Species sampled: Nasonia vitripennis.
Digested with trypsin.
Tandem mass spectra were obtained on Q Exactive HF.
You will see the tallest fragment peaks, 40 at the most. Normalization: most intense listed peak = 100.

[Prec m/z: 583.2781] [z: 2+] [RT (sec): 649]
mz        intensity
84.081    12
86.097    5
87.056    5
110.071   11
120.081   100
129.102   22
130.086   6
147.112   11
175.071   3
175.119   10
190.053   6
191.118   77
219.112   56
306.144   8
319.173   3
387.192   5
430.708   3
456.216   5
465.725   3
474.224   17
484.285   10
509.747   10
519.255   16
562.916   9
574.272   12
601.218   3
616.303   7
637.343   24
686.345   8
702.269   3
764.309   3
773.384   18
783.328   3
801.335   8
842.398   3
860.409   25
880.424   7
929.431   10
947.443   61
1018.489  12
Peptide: FASSSSDHTVK
Estimated probability: 99%
Other possibilities: none in contention
Modifications: none | Chemical formula: C49H76N14O19 | Calculated mass: 1164.5411 Da | Error: +0.5 ppm | Share of listed intensity explained: 79% | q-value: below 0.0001 | Source protein: WD repeat-containing protein 61 (100113839, A0A7M7LMB8) | Organism: Nasonia vitripennis | Measured neutral mass: 1164.542 Da
Peak assignments: 84.081 (K-17 immonium); 110.071 (H immonium); 120.081 (F immonium); 129.102 (y1-18); 130.086 (y1-17); 147.112 (y1); 175.071 (internal-SS); 191.118 (a2); 219.112 (b2); 306.144 (b3); 387.192 (y7^2); 430.708 (y8^2); 474.224 (y9^2); 484.285 (y4); 509.747 (y10^2); 574.272 (precursor-18^2); 686.345 (y6); 773.384 (y7); 842.398 (y8-18); 860.409 (y8); 929.431 (y9-18); 947.443 (y9)